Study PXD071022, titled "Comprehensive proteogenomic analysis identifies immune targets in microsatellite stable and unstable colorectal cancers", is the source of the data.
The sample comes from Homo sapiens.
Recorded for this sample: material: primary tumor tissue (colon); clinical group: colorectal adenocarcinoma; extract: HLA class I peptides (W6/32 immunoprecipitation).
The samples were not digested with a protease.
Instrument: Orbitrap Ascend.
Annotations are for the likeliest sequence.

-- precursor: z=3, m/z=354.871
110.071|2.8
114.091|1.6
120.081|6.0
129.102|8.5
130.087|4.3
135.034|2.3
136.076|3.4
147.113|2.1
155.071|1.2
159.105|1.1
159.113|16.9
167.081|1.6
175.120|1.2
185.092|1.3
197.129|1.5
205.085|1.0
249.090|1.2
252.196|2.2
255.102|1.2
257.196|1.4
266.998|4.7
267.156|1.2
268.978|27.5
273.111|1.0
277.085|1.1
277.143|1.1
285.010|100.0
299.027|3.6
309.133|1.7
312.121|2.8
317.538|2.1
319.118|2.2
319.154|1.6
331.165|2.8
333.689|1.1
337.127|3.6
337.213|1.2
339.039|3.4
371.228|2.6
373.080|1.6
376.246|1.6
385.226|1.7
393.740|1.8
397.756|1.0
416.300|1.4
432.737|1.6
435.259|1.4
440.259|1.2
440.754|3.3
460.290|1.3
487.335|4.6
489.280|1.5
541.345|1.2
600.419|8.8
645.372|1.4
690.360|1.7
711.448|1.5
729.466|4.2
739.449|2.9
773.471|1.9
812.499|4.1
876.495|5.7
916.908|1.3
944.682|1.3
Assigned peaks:
m/z 147.113: y1
m/z 416.300: y3
m/z 487.335: y4
m/z 600.419: y5
m/z 729.466: y6
m/z 876.495: y7
m/z 129.102: y1-H2O
m/z 130.087: y1-NH3
m/z 711.448: y6-H2O
m/z 812.499: y7-CH4SO
m/z 159.113: a2
Candidate sequences:
1. SVM(ox)ELARLK | 99%
Mods: oxidation on M3 | Elemental formula: C45H83N13O14S | Backbone bonds with an ion: 6 of 8 | From protein: Protein CNPPD1 (CNPPD1, Q9BV87) | Residues: 396-404 | Organism: Homo sapiens | Measured neutral mass: 1061.591 Da | Order taken from the database: S1-V2, R7-L8